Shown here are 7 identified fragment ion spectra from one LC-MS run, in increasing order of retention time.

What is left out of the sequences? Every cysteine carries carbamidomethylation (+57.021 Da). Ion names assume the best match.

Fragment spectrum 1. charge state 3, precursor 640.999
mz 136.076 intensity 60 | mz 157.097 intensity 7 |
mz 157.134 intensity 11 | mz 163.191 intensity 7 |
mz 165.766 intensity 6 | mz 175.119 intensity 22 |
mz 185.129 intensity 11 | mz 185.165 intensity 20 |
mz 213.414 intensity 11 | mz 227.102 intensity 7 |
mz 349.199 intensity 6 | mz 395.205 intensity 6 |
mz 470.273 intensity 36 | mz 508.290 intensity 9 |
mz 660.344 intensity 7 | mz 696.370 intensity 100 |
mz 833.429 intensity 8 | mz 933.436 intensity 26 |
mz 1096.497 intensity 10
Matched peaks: y1 = 175.119; y4 = 470.273; y6 = 696.370; y7 = 833.429; b2 = 157.097; b4 = 395.205; b5 = 508.290; internal PE = 227.102; imm(Y) = 136.076
Top hit: VGTHLYAAQFHPEPTPR - 90%
Elemental formula: C88H129N25O24 | Share of listed intensity explained: 69% | Neutral mass: 1919.975 Da

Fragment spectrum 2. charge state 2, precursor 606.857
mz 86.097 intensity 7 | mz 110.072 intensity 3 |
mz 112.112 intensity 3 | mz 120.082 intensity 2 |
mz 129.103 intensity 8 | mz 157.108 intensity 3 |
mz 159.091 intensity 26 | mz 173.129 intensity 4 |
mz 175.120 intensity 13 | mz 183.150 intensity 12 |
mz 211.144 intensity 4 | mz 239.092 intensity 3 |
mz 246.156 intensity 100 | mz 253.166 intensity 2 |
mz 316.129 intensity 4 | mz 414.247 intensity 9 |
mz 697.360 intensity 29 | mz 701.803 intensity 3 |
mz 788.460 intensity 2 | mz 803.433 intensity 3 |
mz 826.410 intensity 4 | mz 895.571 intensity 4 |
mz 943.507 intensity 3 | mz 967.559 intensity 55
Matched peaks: y1 = 175.120; y2 = 246.156; y9 = 943.507; b9 = 967.559; y1-18 = 157.108; b2-17 = 253.166; imm(L/I) = 86.097
Top hit: RLTLAVTPDAR - 90%
Elemental formula: C52H93N17O16 | Share of listed intensity explained: 60% | Neutral mass: 1211.699 Da

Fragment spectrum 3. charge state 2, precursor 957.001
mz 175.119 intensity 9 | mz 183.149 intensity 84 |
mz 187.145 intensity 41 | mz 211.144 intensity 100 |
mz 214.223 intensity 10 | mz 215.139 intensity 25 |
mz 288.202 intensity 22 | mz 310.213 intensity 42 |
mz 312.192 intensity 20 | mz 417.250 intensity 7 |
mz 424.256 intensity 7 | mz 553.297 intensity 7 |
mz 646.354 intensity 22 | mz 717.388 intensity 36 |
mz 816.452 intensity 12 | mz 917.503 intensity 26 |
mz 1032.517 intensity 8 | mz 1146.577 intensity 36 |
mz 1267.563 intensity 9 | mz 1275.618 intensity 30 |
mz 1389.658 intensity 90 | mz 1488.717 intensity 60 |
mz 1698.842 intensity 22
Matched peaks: y1 = 175.119; y2 = 288.202; y3 = 417.250; y5 = 646.354; y6 = 717.388; y7 = 816.452; y8 = 917.503; y9 = 1032.517; y10 = 1146.577; y11 = 1275.618; y12 = 1389.658; y13 = 1488.717; y15 = 1698.842; b2 = 215.139; b3 = 312.192; a2 = 187.145; internal LP-28 = 183.149; internal LP = 211.144; internal PIV = 310.213; internal PIVN = 424.256; internal PIVNE = 553.297
Top hit: TLPIVNENDTVATQEIR - 99%
Elemental formula: C81H137N23O30 | Share of listed intensity explained: 97% | Neutral mass: 1911.987 Da

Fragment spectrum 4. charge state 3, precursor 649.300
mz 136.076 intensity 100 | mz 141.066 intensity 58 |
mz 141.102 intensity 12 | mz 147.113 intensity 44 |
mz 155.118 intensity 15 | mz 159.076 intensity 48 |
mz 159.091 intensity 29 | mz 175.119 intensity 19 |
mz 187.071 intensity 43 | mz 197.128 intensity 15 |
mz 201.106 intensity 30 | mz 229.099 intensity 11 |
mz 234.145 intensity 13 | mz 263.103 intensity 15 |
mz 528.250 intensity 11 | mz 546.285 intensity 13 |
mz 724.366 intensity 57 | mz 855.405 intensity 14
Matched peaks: y1 = 147.113; y2 = 234.145; y4 = 528.250; y6 = 724.366; y7 = 855.405; internal PV = 197.128; internal PM-28 = 201.106; internal PM = 229.099; imm(Y) = 136.076
Top hit: TNDNVVGYPMMPVYMSK - 90%
Elemental formula: C85H132N20O26S3 | Share of listed intensity explained: 54% | Neutral mass: 1944.878 Da

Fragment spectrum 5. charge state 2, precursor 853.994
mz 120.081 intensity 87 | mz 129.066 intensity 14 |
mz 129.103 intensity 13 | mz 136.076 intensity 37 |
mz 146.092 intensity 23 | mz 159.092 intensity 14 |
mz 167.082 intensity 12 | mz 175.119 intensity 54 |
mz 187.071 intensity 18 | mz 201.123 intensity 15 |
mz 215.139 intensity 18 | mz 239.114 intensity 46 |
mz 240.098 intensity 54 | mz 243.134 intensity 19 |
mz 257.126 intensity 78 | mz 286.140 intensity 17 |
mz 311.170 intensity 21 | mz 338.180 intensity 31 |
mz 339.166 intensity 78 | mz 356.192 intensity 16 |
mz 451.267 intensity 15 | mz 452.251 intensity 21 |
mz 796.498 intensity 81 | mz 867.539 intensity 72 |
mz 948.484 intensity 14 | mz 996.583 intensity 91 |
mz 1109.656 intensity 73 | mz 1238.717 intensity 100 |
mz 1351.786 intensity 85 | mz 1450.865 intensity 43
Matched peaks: y1 = 175.119; y7 = 796.498; y8 = 867.539; y9 = 996.583; y10 = 1109.656; y11 = 1238.717; y12 = 1351.786; y13 = 1450.865; b2 = 257.126; b3 = 356.192; b2-18 = 239.114; b2-17 = 240.098; b3-18 = 338.180; b3-17 = 339.166; b4-18 = 451.267; b4-17 = 452.251; internal IE-28 = 215.139; internal IE = 243.134
Top hit: QQVIELEAPLAQLVR - 99%
Elemental formula: C76H131N21O23 | Share of listed intensity explained: 77% | Neutral mass: 1705.973 Da

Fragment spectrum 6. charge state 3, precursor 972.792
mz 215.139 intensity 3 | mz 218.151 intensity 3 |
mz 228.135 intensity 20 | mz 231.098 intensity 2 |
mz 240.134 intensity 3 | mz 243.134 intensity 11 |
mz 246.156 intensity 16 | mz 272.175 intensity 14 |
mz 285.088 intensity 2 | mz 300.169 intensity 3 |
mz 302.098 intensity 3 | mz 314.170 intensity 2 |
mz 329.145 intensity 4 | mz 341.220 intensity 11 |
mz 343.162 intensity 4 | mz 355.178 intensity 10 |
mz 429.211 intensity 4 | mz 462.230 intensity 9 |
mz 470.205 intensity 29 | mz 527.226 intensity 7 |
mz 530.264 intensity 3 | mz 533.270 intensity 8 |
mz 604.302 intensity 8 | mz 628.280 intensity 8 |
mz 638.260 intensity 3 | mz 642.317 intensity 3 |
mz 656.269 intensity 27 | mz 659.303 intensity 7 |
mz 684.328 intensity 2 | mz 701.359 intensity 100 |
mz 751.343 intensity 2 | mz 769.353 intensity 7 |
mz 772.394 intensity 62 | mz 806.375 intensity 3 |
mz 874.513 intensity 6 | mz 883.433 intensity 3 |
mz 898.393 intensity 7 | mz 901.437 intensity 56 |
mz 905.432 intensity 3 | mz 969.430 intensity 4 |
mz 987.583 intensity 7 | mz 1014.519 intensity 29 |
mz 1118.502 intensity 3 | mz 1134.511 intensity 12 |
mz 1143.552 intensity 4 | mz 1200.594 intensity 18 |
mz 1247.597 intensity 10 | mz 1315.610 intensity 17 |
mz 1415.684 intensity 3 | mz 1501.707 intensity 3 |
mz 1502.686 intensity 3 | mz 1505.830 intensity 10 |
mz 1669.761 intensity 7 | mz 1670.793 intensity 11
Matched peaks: y2 = 246.156; y4 = 462.230; y5 = 533.270; y6 = 604.302; y7 = 701.359; y8 = 772.394; y9 = 901.437; y10 = 1014.519; y11 = 1143.552; y12 = 1200.594; y13 = 1315.610; y14 = 1501.707; y14(2+) = 751.343; y16 = 1669.761; b2 = 300.169; b3 = 429.211; b4 = 530.264; b5 = 659.303; b6 = 806.375; b7 = 905.432; b9 = 1134.511; b10 = 1247.597; b12 = 1415.684; y7-17 = 684.328; y9-18 = 883.433; a2 = 272.175; internal IE-28 = 215.139; internal ET = 231.098; internal APA = 240.134; internal IE = 243.134; internal DGE = 302.098; internal LEA = 314.170; internal VND = 329.145; internal NDI = 343.162; internal PAW = 355.178; internal PAWD = 470.205; internal PAWDG = 527.226; internal PAWDGE = 656.269
Top hit: WIETEFVNDIPAWDGELEAPAASEAR - 99%
Elemental formula: C131H190N32O44 | Share of listed intensity explained: 82% | Neutral mass: 2915.354 Da

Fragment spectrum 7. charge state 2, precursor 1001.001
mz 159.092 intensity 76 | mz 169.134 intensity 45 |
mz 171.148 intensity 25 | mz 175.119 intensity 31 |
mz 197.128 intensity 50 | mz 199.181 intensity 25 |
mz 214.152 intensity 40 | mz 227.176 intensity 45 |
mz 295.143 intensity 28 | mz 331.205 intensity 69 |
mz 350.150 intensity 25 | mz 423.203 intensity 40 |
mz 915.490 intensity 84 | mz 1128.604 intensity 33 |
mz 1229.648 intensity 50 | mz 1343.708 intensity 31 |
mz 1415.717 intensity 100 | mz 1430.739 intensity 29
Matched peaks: y1 = 175.119; y9 = 915.490; y11 = 1128.604; y12 = 1229.648; y13 = 1415.717; b2 = 295.143; b3 = 423.203; internal YW = 350.150; imm(W) = 159.092
Top hit: FFQYWTNVDAELGAALR - 90%
Elemental formula: C94H133N23O26 | Share of listed intensity explained: 57% | Neutral mass: 1999.987 Da

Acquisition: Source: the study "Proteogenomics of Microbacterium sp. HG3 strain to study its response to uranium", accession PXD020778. The analysed material came from Microbacterium sp. Sample conditions: strain: HG3. Peptides were generated by digestion with trypsin. Instrument = Q Exactive HF.